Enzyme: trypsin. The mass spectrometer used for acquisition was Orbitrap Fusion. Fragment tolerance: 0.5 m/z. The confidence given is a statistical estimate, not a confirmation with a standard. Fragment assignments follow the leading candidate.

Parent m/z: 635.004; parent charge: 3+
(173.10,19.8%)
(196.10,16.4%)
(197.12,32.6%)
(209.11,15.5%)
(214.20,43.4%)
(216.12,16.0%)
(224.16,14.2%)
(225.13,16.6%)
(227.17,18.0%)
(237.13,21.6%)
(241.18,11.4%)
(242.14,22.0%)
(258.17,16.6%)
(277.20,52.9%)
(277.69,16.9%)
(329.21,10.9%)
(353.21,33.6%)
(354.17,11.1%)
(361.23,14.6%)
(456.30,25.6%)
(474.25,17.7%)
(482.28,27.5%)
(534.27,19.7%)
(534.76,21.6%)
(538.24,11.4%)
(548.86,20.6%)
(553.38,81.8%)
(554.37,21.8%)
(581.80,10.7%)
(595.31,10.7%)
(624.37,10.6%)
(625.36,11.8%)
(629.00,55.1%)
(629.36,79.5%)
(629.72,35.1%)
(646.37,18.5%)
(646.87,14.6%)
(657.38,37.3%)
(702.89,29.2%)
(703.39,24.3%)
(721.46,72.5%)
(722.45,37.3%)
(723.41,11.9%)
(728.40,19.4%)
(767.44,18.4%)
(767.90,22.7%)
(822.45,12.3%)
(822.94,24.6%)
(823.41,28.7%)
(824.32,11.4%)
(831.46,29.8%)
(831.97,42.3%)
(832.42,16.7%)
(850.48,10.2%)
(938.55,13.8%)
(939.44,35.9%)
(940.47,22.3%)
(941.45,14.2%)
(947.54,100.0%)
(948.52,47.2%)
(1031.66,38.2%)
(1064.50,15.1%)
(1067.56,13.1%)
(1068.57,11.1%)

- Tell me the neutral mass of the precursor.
  1901.990 Da. Working: subtract the proton mass 1.00728 from the m/z, then multiply by 3.

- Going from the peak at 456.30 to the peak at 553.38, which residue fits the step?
  Gap of 97.08 observed, consistent with residue mass 97.05 for proline (P).

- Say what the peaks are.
  214.20 (a2); 224.16 (b2-H2O); 225.13 (b2-NH3); 242.14 (b2); 277.20 (y5^2); 361.23 (y7^2); 456.30 (y4); 474.25 (y9^2); 482.28 (b4-NH3); 538.24 (y10^2); 553.38 (y5); 554.37 (y5 iso1); 581.80 (y11^2); 595.31 (b5-NH3); 624.37 (y6); 629.36 (precursor-H2O^3); 646.37 (y12^2); 702.89 (y13^2); 721.46 (y7); 722.45 (y7 iso1); 767.44 (y14^2); 831.46 (y15^2); 850.48 (y8); 938.55 (b8-H2O); 947.54 (y9); 948.52 (y9 iso1)

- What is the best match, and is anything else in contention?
  QIQELESKPEPAPPSPR (confident, 99%)